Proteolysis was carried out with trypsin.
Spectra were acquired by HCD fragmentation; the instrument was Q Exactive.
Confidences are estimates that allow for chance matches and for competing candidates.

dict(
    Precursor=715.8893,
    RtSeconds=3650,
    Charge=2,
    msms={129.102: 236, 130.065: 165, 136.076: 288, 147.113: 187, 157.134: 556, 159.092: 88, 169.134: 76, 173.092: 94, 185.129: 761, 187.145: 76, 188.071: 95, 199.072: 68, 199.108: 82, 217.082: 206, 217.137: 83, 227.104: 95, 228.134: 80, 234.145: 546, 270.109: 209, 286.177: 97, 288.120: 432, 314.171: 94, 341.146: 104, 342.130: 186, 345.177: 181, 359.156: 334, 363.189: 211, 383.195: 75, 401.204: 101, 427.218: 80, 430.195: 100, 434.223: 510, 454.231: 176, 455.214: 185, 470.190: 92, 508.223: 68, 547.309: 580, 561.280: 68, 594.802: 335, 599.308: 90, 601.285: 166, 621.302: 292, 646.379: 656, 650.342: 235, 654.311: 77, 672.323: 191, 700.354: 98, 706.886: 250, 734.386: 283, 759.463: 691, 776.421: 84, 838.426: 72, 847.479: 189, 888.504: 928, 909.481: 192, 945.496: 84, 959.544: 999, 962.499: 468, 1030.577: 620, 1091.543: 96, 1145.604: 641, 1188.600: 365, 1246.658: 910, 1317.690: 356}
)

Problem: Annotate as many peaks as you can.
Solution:
mz,ion
147.113,y(1)
234.145,y(2)
363.189,y(3)
434.223,y(4)
547.309,y(5)
646.379,y(6)
759.463,y(7)
888.504,y(8)
959.544,y(9)
1030.577,y(10)
1145.604,y(11)
1246.658,y(12)
1317.690,y(13)
185.129,b(2)
286.177,b(3)
401.204,b(4)
672.323,b(7)
129.102,y(1)-H2O
345.177,y(3)-H2O
650.342,y(13)-H2O^2
383.195,b(4)-H2O
454.231,b(5)-H2O
654.311,b(7)-H2O
157.134,a(2)
706.886,precursor-H2O^2
173.092,internal AT
199.072,internal TD-H2O
217.082,internal TD
270.109,internal ATD-H2O
288.120,internal ATD
314.171,internal AEL
359.156,internal ATDA

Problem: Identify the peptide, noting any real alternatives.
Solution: IATDAAELVLAESK (99%)

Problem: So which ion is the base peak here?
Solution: Assignment for m/z 959.544: y(9), i.e. the last 9 residues (AELVLAESK), charge 1+.

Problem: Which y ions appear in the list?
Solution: y1, y2, y3, y4, y5, y6, y7, y8, y9, y10, y11, y12 and y13.

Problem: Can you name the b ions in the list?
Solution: b2, b3, b4 and b7.